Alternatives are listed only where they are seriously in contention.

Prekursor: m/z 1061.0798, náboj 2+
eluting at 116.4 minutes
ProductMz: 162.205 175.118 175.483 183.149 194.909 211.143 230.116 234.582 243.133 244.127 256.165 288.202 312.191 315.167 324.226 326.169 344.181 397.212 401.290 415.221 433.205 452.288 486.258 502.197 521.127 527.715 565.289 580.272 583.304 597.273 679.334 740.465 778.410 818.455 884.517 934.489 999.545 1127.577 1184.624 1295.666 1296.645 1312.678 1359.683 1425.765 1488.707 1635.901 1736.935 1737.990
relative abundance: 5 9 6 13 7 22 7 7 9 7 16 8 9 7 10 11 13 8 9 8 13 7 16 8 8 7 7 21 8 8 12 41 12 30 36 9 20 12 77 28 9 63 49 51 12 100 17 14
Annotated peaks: {"175.118": "y1+ +R", "288.202": "y2+ +I", "401.290": "y3+ +L", "740.465": "y6+ +PEL", "884.517": "y8+ +GS", "999.545": "y9+ +D", "1184.624": "y11+ +GQ", "1312.678": "y12+ +Q", "1425.765": "y13+ +I", "1635.901": "y15+ +PI", "818.455": "y15++", "1736.935": "y16+ +T", "256.165": "b3+ +AAL", "486.258": "b5+ +ET", "583.304": "b6+ +P", "1295.666": "y12-NH3+", "183.149": "int(PI-CO)", "211.143": "int(PI)", "243.133": "int(LE)", "312.191": "int(TPI)", "324.226": "int(PII)", "326.169": "int(LET-H2O)", "344.181": "int(LET)", "452.288": "int(PIIQ)"}
Leading candidate: AALETPIIQGQDGSPELLIR
Assignment confidence: confident, 99%
Molecular formula: C93H157N25O31
Monoisotopic mass: 2120.1477 Da
Error: -1.3 ppm
Cleavages seen: 13 of 19
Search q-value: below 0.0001
Protein match: Cullin-9 (CUL9, Q8IWT3)
Measured neutral mass: 2120.145 Da
Residues the ladder does not order: A1-L3, G10-Q11, G13-S14, P15-L17

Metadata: In terms of species, the sample is from Homo sapiens. RPE pellets freeze/thawed, differential centrifugation to organelle-enriched fraction; surfactant cocktail extraction, precipitation, on-pellet tryptic digestion; nano-LC (65 cm C18, 180 min) Orbitrap Fusion Lumos DDA, HCD, 240k MS1 (IonStar label-free). Recorded for this sample: material: retinal pigment epithelium, organelle-enriched fraction; clinical group: early AMD (Minnesota Grading System stage 2). For digestion, trypsin was used. Data were collected on Orbitrap Fusion Lumos.